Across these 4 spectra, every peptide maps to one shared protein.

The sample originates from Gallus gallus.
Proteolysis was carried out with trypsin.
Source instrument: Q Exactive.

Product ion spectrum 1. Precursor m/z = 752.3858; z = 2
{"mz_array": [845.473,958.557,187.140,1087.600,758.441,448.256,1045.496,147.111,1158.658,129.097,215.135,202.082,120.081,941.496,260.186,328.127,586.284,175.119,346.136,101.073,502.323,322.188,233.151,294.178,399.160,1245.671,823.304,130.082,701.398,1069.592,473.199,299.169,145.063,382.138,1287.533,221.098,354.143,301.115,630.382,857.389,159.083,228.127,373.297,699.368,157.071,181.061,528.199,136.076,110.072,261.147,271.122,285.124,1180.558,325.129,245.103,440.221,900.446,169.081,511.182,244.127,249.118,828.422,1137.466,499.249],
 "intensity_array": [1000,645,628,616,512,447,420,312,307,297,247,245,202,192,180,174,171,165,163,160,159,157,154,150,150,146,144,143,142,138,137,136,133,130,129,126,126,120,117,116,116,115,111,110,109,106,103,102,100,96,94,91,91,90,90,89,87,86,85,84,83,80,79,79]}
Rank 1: GSNSAELSGAQELLK
Probability correct: 0.99
Could also be: none close
Ions assigned:
ion	m/z
b2	145.06
y1	147.11
b4-H2O	328.13
b4	346.14
b5-H2O	399.16
y4	502.32
b6-H2O	528.20
y5	630.38
y7	758.44
y8	845.47
y9	958.56
y10-H2O	1069.59
y10	1087.60
y12	1245.67

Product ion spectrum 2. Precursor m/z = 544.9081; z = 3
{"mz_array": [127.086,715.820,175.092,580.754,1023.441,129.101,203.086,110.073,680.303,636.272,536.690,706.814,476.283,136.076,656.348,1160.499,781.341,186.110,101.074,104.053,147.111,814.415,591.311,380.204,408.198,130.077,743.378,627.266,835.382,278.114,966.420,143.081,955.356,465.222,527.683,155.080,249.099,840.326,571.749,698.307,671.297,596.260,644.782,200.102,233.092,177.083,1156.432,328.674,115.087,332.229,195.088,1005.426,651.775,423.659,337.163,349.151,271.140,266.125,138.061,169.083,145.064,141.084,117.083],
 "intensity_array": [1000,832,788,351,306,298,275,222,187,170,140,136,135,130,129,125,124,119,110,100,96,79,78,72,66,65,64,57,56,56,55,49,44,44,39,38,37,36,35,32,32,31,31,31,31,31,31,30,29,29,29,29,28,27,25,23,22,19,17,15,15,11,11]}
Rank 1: AMAAQHGMEDDGSGKK
Probability correct: 0.99
Could also be: none close
Ions assigned:
ion	m/z
imm M	104.05
imm H	110.07
AA-CO internal	115.09
y1-H2O	129.10
AA internal	143.08
y1	147.11
a2	175.09
HG internal	195.09
AQ internal	200.10
b2	203.09
QH internal	266.13
AAQ internal	271.14
y3	332.23
AQH internal	337.16
AAQH internal	408.20
y5	476.28
y11-H2O^2	571.75
y11^2	580.75
y6	591.31
y12-NH3^2	636.27
y12^2	644.78
y13-H2O^2	671.30
y13^2	680.30
y14-H2O^2	706.81
y14^2	715.82
y15^2	781.34
y8	835.38
y9	966.42
y10-H2O	1005.43
y10	1023.44
y11	1160.50

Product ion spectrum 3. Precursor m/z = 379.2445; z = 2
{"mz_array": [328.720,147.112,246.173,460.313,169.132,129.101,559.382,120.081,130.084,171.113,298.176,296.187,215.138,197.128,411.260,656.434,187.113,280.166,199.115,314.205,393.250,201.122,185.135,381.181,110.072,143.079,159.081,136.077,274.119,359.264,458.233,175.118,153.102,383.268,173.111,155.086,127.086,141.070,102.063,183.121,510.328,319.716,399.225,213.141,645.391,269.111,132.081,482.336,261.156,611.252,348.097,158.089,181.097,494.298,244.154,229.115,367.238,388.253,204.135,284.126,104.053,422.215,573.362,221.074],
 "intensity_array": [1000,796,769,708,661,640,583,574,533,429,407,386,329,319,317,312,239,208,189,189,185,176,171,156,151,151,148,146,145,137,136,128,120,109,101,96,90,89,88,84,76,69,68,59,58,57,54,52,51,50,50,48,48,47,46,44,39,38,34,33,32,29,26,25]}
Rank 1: TPVTLVK
Probability correct: 0.95
Could also be: none close
Ions assigned:
ion	m/z
y1-H2O	129.10
y1-NH3	130.08
y1	147.11
PV-CO internal	169.13
a2	171.11
b2-H2O	181.10
PV internal	197.13
VT internal	201.12
TL internal	215.14
b3-H2O	280.17
b3	298.18
VTL internal	314.21
y6-H2O^2	319.72
y6^2	328.72
y3	359.26
b4	399.23
PVTL internal	411.26
y4	460.31
b5-H2O	494.30
PVTLV internal	510.33
y5	559.38
y6	656.43

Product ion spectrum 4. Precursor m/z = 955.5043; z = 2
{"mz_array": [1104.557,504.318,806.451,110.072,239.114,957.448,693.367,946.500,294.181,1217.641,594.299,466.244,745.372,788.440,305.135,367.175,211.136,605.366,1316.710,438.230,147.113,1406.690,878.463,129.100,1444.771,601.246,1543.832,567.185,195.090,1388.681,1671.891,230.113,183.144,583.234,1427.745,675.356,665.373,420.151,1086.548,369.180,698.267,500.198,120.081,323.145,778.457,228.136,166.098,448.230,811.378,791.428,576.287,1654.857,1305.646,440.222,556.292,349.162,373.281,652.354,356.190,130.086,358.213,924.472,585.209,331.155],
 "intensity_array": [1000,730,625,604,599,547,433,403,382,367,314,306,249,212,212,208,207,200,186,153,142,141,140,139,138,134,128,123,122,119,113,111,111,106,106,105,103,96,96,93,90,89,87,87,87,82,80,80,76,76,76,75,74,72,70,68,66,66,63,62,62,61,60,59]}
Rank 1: HTQVQVLPESGETPLFK
Probability correct: 0.99
Could also be: none close
Ions assigned:
ion	m/z
imm H	110.07
imm F	120.08
y1-NH3	130.09
y1	147.11
QV internal	228.14
TQ internal	230.11
b2	239.11
y2	294.18
b3-H2O	349.16
QVQ internal	356.19
PLF internal	358.21
b3	367.18
b4-H2O	448.23
b4	466.24
PESGE internal	500.20
y4	504.32
b5-H2O	576.29
b5	594.30
PESGET internal	601.25
y5	605.37
a6	665.37
b6-H2O	675.36
b6	693.37
a7	778.46
b7-H2O	788.44
y7	791.43
b7	806.45
y8	878.46
precursor-H2O^2	946.50
y10-H2O	1086.55
y10	1104.56
y11	1217.64
b12	1305.65
y12	1316.71
b13-H2O	1388.68
b13	1406.69
y13-NH3	1427.75
y13	1444.77
y14	1543.83
y15-NH3	1654.86
y15	1671.89

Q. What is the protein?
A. Gelsolin (GSN, O93510).

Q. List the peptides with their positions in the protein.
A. HTQVQVLPESGETPLFK (370-386), AMAAQHGMEDDGSGKK (428-443), GSNSAELSGAQELLK (605-619), TPVTLVK (738-744).

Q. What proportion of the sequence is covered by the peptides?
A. 55 of 778 residues covered (7%).